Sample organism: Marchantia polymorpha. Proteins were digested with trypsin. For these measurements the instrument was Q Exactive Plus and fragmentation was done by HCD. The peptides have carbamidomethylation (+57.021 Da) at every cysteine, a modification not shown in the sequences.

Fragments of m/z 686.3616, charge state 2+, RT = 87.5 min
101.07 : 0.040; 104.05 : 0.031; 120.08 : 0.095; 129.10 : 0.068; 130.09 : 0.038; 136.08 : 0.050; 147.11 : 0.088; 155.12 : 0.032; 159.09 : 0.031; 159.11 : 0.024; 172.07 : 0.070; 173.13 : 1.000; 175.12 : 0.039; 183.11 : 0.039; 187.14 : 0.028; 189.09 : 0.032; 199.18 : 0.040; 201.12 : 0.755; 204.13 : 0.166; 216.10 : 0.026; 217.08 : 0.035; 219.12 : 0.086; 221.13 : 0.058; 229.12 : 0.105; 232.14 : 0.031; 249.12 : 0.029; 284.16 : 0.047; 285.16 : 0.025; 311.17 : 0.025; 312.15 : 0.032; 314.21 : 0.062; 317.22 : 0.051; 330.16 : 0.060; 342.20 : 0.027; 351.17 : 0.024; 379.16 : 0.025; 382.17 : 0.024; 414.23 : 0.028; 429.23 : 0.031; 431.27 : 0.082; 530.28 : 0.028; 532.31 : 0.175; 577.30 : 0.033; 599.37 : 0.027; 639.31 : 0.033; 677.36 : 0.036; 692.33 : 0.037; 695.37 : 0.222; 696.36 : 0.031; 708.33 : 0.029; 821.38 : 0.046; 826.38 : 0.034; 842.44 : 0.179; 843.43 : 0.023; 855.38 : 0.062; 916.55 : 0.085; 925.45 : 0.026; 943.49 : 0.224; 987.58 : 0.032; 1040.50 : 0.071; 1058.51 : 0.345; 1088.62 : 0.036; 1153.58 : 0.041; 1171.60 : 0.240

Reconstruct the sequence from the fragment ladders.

From precursor m/z 686.3616 and charge 2+, the neutral mass comes to 1370.709 Da.

y series from the C-terminal end, starting value H2O + H+ (19.018):
y1 147.11: +128.09 = K
y2 204.13: +57.02 = G
y3 317.22: +113.09 = L/I
y5 532.31: +215.09 = a mass that would fit N + T, or Q + S
y6 695.37: +163.06 = Y
y7 842.44: +147.07 = F
y8 943.49: +101.05 = T
y9 1058.51: +115.02 = D
y10 1171.60: +113.09 = L/I
Last y -> MH+ (whole peptide): 200.12 = a mass that would fit L/I + S, or T + V

For the b series, read from the N-terminus and start from a proton (1.007):
b2 201.12: +200.11 = a mass that would fit L/I + S, or T + V
b3 314.21: +113.09 = L/I
b4 429.23: +115.02 = D
b5 530.28: +101.05 = T
b6 677.36: +147.08 = F

These singly charged ions give only part of the sequence: <gap 200.11>LDTFY<gap 215.09>LGK. L is written for L/I.

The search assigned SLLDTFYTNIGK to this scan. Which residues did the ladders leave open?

SL accounts for the 200.11 gap (calc. 200.116).
TN accounts for the 215.09 gap (calc. 215.091).
Peptide mass: 1370.708 Da (calculated).

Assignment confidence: confident, 99%
Annotated peaks:
147.11 → y1
204.13 → y2
317.22 → y3
532.31 → y5
695.37 → y6
842.44 → y7
943.49 → y8
1058.51 → y9
1171.60 → y10
201.12 → b2
314.21 → b3
429.23 → b4
530.28 → b5
677.36 → b6
129.10 → y1-18
130.09 → y1-17
414.23 → y4-17
1040.50 → y9-18
1153.58 → y10-18
577.30 → y10-18^2
183.11 → b2-18
173.13 → a2
189.09 → internal DT-28
216.10 → internal TN
217.08 → internal DT
221.13 → internal TF-28
229.12 → internal LD
249.12 → internal TF
285.16 → internal NIG
312.15 → internal LDT-18
330.16 → internal LDT
342.20 → internal LLD
379.16 → internal YTN
120.08 → immonium F
136.08 → immonium Y